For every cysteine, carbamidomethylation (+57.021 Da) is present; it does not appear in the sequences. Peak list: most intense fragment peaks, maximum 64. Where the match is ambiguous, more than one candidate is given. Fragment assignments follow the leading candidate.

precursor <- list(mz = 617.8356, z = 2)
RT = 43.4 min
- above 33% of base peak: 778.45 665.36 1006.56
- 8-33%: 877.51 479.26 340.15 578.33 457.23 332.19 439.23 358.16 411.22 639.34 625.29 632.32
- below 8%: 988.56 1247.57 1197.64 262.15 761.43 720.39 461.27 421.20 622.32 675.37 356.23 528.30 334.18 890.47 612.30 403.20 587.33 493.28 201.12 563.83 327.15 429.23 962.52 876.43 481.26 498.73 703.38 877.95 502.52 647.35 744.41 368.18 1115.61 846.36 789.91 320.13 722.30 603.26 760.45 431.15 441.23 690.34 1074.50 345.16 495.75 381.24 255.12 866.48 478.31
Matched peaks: 201.12 = a2, 332.19 = y3, 334.18 = internal SVF, 340.15 = b3-H2O, 358.16 = b3, 429.23 = a4, 439.23 = b4-H2O, 457.23 = b4, 479.26 = y4, 578.33 = y5, 639.34 = b6-H2O, 647.35 = y6-H2O, 665.36 = y6, 760.45 = y7-H2O, 761.43 = y7-NH3, 778.45 = y7, 877.51 = y8, 988.56 = y9-H2O, 1006.56 = y9
Top hit: EVEVLSVFANK (confidence 99%)
Formula: C56H91N13O18 | Monoisotopic mass: 1233.6605 Da | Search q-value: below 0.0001 | Taxon: Flavobacterium johnsoniae | Observed mass: 1233.657 Da

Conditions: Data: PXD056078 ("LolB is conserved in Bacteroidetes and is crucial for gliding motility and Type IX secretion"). Sample source (organism): Flavobacterium johnsoniae. Enzyme: trypsin. Data acquired on timsTOF Pro.